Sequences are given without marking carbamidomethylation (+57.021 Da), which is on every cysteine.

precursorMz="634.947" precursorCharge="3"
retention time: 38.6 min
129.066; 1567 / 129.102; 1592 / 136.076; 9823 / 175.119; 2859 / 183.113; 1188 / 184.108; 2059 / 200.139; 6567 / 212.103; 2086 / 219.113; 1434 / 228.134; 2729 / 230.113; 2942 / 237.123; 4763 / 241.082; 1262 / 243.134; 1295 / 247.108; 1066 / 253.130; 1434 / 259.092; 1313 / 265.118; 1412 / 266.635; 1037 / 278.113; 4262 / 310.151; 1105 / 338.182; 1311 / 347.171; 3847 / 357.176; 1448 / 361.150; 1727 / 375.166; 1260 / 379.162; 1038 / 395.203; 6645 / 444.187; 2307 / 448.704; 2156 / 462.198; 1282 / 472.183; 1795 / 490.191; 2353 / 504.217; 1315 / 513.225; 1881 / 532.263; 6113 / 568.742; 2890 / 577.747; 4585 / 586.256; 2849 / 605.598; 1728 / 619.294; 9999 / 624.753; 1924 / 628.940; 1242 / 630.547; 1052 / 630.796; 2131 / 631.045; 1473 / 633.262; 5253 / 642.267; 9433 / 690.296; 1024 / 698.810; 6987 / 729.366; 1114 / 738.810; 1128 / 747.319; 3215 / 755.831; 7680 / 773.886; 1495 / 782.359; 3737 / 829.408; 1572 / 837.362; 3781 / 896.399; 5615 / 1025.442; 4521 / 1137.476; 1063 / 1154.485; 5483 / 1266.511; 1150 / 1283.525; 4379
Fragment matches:
175.119 → y1 +R
338.182 → y2 +Y
395.203 → y3 +G
532.263 → y4 +H
266.635 → y4(2+)
619.294 → y5 +S
310.151 → y5(2+)
782.359 → y6 +Y
896.399 → y7 +N
448.704 → y7(2+)
1025.442 → y8 +E
513.225 → y8(2+)
1154.485 → y9 +E
577.747 → y9(2+)
1283.525 → y10 +E
642.267 → y10(2+)
698.810 → y11(2+) +L
755.831 → y12(2+) +N
837.362 → y13(2+) +Y
129.066 → b2 +AG
230.113 → b3 +T
504.217 → y8-18(2+)
568.742 → y9-18(2+)
633.262 → y10-18(2+)
690.296 → y11-17(2+)
747.319 → y12-17(2+)
212.103 → b3-18
375.166 → b4-18
490.191 → b5-17
628.940 → precursor-18(3+)
200.139 → internal NL-28
228.134 → internal NL
237.123 → internal TY-28
241.082 → internal EE-18
243.134 → internal LE
247.108 → internal TY-18
259.092 → internal EE
265.118 → internal TY
278.113 → internal YN
357.176 → internal NLE
361.150 → internal TYN-18
379.162 → internal TYN
136.076 → imm(Y)
Proposed sequence: AGTYNLEEENYSHGYR
Confidence in the match: 99%
Mods: none
Calculated mass: 1901.8180 Da
Intensity explained: 81%
Bond coverage: 14 of 15
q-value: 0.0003

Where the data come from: Protein digestion was performed with trypsin. Instrument: Q Exactive HF.